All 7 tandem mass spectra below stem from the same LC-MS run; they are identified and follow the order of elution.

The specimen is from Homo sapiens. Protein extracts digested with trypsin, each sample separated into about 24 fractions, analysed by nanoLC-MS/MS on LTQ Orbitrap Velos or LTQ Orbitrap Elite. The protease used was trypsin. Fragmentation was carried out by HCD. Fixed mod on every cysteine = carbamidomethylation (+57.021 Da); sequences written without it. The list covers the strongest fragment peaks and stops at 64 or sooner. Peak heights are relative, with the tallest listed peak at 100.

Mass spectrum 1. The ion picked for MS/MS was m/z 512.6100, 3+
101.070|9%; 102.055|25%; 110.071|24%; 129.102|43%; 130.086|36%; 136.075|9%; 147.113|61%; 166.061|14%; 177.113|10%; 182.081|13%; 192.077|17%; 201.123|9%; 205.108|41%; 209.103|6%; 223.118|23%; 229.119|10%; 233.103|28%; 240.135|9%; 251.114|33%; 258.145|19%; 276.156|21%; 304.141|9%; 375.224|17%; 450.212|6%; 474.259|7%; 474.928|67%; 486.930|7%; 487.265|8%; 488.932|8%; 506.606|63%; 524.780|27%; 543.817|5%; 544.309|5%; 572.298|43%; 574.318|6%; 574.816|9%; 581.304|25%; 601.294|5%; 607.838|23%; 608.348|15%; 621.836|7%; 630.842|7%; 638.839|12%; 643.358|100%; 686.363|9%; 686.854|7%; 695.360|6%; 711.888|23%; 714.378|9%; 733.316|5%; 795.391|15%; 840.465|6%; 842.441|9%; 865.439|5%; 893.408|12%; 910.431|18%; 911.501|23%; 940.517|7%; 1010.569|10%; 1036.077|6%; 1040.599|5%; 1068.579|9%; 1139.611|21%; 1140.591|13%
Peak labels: y1 147.113 | y2 276.156 | y3 375.224 | y8^2+ 487.265 | y9^2+ 543.817 | y10^2+ 607.838 | y11^2+ 643.358 | y12^2+ 711.888 | y12^3+ 474.928 | b2 251.114 | b4 450.212 | b8^2+ 474.259 | b10^2+ 581.304 | b11^2+ 630.842 | b12^2+ 695.360 | y1-18 129.102 | y1-17 130.086 | y2-18 258.145 | y5-17 572.298 | b2-18 233.103 | b3-18 304.141 | b11-18^2+ 621.836 | b12-18^2+ 686.363 | b12-17^2+ 686.854 | a2 223.118 | parent-18^3+ 506.606 | internal-EV-28 201.123 | internal-HA 209.103 | internal-EV 229.119 | Q immonium 101.070 | E immonium 102.055 | H immonium 110.071
Match: [+42.0106]-AHAQLVREVDVEK
How sure: 99%
Calculated mass: 1534.8104 Da
Cleavages seen: 9 of 12

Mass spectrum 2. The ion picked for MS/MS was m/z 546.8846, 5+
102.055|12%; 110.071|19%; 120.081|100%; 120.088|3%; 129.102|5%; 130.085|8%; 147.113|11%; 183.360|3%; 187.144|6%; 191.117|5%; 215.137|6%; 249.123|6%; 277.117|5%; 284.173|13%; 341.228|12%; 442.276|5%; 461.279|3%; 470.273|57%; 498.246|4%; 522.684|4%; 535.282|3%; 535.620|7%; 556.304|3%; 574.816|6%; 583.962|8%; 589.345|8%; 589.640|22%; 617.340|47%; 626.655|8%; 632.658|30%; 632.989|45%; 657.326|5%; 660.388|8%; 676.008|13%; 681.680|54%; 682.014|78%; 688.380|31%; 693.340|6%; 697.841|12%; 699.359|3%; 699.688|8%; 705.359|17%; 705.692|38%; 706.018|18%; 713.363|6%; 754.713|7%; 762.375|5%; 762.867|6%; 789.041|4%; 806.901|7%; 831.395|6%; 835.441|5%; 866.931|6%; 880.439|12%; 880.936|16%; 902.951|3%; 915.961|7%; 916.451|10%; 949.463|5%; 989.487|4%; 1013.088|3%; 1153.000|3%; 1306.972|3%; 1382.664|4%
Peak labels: y1 147.113 | y2 284.173 | y10^2+ 574.816 | y14^3+ 535.282 | y15^3+ 589.640 | y16^3+ 632.658 | y17^3+ 681.680 | y18^3+ 705.359 | b3 341.228 | b4 470.273 | b5 617.340 | b6 688.380 | b7 835.441 | y1-18 129.102 | y1-17 130.085 | a4 442.276 | a5 589.345 | internal-EF-28 249.123 | internal-EF 277.117 | E immonium 102.055 | H immonium 110.071 | F immonium 120.081 | y16^3+ isotope 632.989 | y17^3+ isotope 682.014 | y18^3+ isotope 705.692
Match: RIAEFAFEYARNNHRSNVTAVHK
How sure: 90%
Calculated mass: 2729.3899 Da
Cleavages seen: 10 of 22

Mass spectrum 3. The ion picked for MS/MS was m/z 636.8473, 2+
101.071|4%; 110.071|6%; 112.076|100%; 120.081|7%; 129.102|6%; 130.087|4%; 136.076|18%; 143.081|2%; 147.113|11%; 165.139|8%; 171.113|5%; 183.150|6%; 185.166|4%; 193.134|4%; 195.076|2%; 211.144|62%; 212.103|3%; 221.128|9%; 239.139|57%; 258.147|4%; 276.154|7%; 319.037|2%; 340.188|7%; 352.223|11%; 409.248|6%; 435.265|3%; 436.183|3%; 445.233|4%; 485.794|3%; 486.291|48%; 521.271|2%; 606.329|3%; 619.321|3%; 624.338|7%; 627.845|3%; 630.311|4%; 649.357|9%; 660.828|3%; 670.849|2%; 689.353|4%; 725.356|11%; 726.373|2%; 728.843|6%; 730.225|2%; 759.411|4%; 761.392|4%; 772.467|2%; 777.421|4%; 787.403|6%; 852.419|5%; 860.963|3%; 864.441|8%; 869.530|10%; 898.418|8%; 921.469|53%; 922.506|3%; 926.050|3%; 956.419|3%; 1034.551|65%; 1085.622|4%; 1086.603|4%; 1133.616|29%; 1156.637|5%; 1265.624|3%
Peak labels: y1 147.113 | y2 276.154 | y4 486.291 | y5 649.357 | y6 777.421 | y7 864.441 | y8 921.469 | y9 1034.551 | y10 1133.616 | b2 239.139 | b3 352.223 | b4 409.248 | b6 624.338 | b7 787.403 | y1-18 129.102 | y1-17 130.087 | y2-18 258.147 | y6-18 759.411 | b2-18 221.128 | b6-18 606.329 | a1 112.076 | a2 211.144 | parent-18^2+ 627.845 | internal-IG 171.113 | internal-PLE 340.188 | internal-GSQY 436.183 | Q immonium 101.071 | Y immonium 136.076
Match: [+42.0106]-PVIGSQYPLEK
How sure: 99%
Calculated mass: 1271.6762 Da
Cleavages seen: 9 of 10

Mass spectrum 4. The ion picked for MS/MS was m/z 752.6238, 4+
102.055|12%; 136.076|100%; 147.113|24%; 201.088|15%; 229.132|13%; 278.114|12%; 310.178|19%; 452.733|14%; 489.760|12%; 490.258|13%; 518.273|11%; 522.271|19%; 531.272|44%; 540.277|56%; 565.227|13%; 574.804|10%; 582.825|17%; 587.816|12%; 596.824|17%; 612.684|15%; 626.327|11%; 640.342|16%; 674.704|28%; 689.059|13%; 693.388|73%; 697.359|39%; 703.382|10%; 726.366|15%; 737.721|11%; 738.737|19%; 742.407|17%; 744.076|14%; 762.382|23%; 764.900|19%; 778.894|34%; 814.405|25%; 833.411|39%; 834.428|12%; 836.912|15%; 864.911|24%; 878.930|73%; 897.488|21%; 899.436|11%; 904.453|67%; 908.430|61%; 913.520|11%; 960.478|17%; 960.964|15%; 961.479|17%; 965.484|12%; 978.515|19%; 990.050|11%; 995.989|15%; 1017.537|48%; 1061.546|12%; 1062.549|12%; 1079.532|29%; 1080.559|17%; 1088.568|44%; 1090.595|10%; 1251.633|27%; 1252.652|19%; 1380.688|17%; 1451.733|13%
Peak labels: y1 147.113 | y2 310.178 | y6 762.382 | y7 833.411 | y8 904.453 | y8^2+ 452.733 | y9 1017.537 | y10 1088.568 | y11 1251.633 | y11^2+ 626.327 | y12 1380.688 | y13 1451.733 | y13^2+ 726.366 | y16^2+ 864.911 | y17^2+ 908.430 | b4^2+ 229.132 | b6 703.382 | b9 978.515 | b9^2+ 489.760 | b10 1079.532 | b10^2+ 540.277 | b11^2+ 596.824 | b12^2+ 640.342 | b14^2+ 697.359 | b15^2+ 778.894 | b16^2+ 814.405 | b17^2+ 878.930 | b18^2+ 960.478 | b19^2+ 995.989 | y17-18^2+ 899.436 | b9-17 961.479 | b10-18 1061.546 | b10-18^2+ 531.272 | b11-18^2+ 587.816 | internal-AE 201.088 | internal-GGY 278.114 | internal-DRVF 518.273 | E immonium 102.055 | Y immonium 136.076 | b9^2+ isotope 490.258 | b10-18 isotope 1062.549
Match: KGDRVFTSSTISGGYAEYALAADHTVYK
How sure: 99%
Calculated mass: 3006.4723 Da
Cleavages seen: 17 of 27

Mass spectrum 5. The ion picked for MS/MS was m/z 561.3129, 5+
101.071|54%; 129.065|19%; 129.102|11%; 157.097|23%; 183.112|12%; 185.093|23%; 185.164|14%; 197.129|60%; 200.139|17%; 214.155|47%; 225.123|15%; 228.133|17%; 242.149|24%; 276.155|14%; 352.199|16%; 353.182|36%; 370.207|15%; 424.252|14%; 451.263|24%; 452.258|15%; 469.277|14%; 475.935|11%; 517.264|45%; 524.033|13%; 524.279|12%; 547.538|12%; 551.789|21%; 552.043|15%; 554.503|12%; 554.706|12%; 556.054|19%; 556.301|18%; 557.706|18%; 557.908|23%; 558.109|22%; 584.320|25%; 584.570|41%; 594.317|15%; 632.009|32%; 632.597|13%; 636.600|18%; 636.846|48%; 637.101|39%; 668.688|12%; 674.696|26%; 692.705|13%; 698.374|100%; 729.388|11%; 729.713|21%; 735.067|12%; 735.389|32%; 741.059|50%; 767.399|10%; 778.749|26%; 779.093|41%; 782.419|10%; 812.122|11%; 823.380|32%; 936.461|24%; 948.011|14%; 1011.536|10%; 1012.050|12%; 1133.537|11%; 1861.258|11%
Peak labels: y2 276.155 | y9 1133.537 | y14^3+ 594.317 | y15^3+ 632.009 | y16^2+ 1011.536 | y16^3+ 674.696 | y17^3+ 698.374 | y18^3+ 741.059 | y19^3+ 778.749 | b2 242.149 | b3 370.207 | b4 469.277 | y1-18 129.102 | b2-17 225.123 | b3-18 352.199 | b3-17 353.182 | b4-18 451.263 | a1 101.071 | a2 214.155 | parent-18^5+ 557.706 | parent-17^5+ 557.908 | internal-QV-28 200.139 | internal-QV 228.133 | parent-17^5+ isotope 558.109
Match: QIQVLQAQLQRLHIDTENLREEK
How sure: 90%
Calculated mass: 2801.5148 Da
Cleavages seen: 10 of 22

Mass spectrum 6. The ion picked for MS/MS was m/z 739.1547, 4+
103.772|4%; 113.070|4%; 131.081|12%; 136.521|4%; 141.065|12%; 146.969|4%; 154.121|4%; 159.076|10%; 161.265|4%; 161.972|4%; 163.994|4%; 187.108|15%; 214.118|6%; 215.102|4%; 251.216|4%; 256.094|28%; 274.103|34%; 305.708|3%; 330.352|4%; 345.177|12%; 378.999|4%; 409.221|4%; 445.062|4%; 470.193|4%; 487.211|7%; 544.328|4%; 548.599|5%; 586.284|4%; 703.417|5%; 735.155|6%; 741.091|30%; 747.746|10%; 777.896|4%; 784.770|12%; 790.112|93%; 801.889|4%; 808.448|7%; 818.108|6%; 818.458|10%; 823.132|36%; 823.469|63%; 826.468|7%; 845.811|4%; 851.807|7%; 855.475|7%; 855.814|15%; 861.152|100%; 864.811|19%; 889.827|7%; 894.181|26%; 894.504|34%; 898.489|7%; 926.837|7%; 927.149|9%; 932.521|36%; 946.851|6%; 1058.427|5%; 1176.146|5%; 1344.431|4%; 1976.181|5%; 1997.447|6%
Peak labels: y18^3+ 741.091 | y19^3+ 790.112 | y20^3+ 823.132 | y21^3+ 861.152 | y22^3+ 894.181 | y23^3+ 932.521 | b2 159.076 | b3 274.103 | b5 487.211 | b6 586.284 | y19-17^2+ 1176.146 | b2-18 141.065 | b3-18 256.094 | b5-17 470.193 | a2 131.081 | internal-DV-28 187.108 | internal-VN 214.118 | internal-DV 215.102 | y20^3+ isotope 823.469
Match: GTDVNVFNTILTTRSYPQLRRVFQK
How sure: 90%
Calculated mass: 2952.5934 Da
Cleavages seen: 6 of 24

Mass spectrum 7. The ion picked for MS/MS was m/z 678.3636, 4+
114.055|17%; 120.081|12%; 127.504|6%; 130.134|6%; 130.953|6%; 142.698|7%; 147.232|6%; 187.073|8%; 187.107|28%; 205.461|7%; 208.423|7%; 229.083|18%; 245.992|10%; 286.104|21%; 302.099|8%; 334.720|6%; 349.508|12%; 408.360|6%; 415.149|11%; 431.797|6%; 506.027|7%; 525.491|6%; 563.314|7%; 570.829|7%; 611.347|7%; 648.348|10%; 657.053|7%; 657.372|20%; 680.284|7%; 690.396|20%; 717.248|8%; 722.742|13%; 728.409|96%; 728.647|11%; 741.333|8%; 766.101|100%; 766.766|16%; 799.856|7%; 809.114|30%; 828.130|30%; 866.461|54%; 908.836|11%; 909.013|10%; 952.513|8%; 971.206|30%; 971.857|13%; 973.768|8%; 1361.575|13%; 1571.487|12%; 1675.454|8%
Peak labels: y17^3+ 657.372 | y18^3+ 690.396 | y19^3+ 728.409 | y20^3+ 766.101 | y21^3+ 809.114 | y22^3+ 828.130 | y23^3+ 866.461 | b1 114.055 | b2 229.083 | b3 286.104 | b4 415.149 | b7 741.333 | y2-17 187.107 | internal-GE 187.073 | internal-DGE 302.099
Match: [+42.0106]-ADGELNVDSLITRLLEVRGCRPGK
How sure: 90%
Calculated mass: 2709.4232 Da
Cleavages seen: 7 of 23